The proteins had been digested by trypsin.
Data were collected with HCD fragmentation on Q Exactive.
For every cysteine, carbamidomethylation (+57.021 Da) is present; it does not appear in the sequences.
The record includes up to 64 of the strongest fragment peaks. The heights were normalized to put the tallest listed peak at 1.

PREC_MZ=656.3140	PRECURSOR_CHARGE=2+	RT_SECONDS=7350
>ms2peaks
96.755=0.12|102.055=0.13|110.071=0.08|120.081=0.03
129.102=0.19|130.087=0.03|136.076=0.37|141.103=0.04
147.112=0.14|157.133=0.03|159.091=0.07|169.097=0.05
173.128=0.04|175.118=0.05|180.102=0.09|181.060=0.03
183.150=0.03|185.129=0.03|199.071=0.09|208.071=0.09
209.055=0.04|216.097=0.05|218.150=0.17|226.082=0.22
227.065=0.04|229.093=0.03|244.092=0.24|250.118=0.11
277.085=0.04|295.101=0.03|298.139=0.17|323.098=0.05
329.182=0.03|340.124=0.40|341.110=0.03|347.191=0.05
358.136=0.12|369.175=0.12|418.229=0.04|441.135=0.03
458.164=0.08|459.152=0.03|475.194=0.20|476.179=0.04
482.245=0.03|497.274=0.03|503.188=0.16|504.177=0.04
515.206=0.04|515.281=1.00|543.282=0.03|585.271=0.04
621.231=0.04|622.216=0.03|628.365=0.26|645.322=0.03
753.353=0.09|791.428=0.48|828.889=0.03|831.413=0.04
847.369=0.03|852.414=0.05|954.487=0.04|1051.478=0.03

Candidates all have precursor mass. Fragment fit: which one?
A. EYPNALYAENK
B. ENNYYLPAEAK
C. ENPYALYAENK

B - ENNYYLPAEAK. How many b and y ions does each candidate match? 2 for A, 10 for B and 3 for C.

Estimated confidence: secure
Interpreted peaks:
ion	m/z
y5	515.281
y7	791.428
b3-H2O	340.124
imm(Y)	136.076
y6	628.365
b2	244.092
b2-H2O	226.082
y1-H2O	129.102
internal PAE	298.139
y2	218.150
b4-H2O	503.188
y1	147.112
a1	102.055
internal PAEA	369.175
b3	358.136
a2	216.097
y3	347.191
internal PA	169.097
y8	954.487
y4	418.229
internal PA-CO	141.103
b2-NH3	227.065
y1-NH3	130.087
y5-H2O	497.274
y3-H2O	329.182
b3-NH3	341.110
internal NN	229.093